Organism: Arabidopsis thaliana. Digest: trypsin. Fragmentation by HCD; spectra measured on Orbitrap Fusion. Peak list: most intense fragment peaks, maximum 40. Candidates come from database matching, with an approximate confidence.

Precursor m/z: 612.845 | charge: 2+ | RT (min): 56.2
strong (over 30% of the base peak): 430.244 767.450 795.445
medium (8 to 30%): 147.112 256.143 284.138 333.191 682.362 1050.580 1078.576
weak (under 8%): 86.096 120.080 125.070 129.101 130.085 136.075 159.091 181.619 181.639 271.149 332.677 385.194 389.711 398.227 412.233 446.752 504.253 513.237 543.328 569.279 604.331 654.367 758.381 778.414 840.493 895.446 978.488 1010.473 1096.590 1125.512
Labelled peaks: 147.112 (y1 +K) | 333.191 (y2 +W) | 430.244 (y3 +P) | 543.328 (y4 +L) | 840.493 (y7 +PSL) | 271.149 (b2 +NR) | 385.194 (b3 +N) | 569.279 (b5 +PS) | 682.362 (b6 +L) | 795.445 (b7 +L) | 398.227 (b7 2+) | 446.752 (b8 2+ +P) | 1078.576 (b9 +W) | 129.101 (y1-H2O) | 130.085 (y1-NH3) | 412.233 (y3-H2O) | 332.677 (b6-H2O 2+) | 778.414 (b7-NH3) | 389.711 (b7-NH3 2+) | 654.367 (a6) | 767.450 (a7) | 1050.580 (a9) | 604.331 (prec-NH3 2+) | 256.143 (int. PW-CO) | 284.138 (int. PW) | 86.096 (L/I immonium) | 159.091 (W immonium)
Possible sequences:
1) NRNPSLLPWK - 99%
Cleavages seen: 7 of 9
Peptide ends: one end was not made by the enzyme
Order not fixed by the main ion series: N1-R2, P4-S5